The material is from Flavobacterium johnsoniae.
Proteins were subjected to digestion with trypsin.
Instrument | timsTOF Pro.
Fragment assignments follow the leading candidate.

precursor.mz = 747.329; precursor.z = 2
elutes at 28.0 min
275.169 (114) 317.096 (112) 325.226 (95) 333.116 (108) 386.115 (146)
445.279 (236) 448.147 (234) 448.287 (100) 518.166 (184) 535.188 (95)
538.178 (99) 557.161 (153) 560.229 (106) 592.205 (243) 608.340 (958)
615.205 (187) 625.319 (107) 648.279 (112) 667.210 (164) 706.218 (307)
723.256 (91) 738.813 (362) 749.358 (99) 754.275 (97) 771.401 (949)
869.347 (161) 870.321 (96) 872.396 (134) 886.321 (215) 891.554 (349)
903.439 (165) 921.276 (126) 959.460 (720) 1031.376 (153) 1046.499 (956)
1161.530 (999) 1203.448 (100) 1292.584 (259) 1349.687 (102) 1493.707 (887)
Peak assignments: y2 = 275.169; y4 = 445.279; b4 = 448.147; b5 = 535.188; b6 = 592.205; y5 = 608.340; b7-NH3 = 706.218; b7 = 723.256; precursor-NH3 2+ = 738.813; y6 = 771.401; b8 = 886.321; y8 = 959.460; b9-H2O = 1031.376; y9 = 1046.499; y10 = 1161.530; y11 = 1292.584
Proposed peptide: SNMDSGMYYGIQK
Conf.: 99%
PTMs: none
Share of listed intensity explained: 63%
Protein match: Aminotransferase (SAMN05444388_11136, A0A1M5T9E7)
Residues: 264-276
Species: Flavobacterium johnsoniae
Measured neutral mass: 1492.643 Da
Order not fixed by the main ion series: S1-N2, G10-I11, Q12-K13